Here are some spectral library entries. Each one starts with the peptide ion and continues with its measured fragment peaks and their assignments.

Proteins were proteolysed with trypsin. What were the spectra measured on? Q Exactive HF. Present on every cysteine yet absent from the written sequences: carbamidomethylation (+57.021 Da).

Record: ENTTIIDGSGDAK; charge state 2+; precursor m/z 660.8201
(147.112, 25) y1
(175.118, 25)
(183.148, 4)
(218.149, 10) y2
(226.082, 9) b2-H2O
(228.170, 8)
(244.091, 9) b2
(392.155, 24)
(410.165, 50)
(428.175, 16) b4-H2O
(497.244, 8)
(523.251, 4)
(534.248, 31) y6
(628.844, 74)
(649.275, 52) y7
(762.360, 100) y8
(859.486, 14)
(875.444, 33) y9
(907.410, 9)
(976.495, 8) y10
(1029.522, 26)
(1093.514, 40)
(1192.590, 4)
Chance of being right: 0.99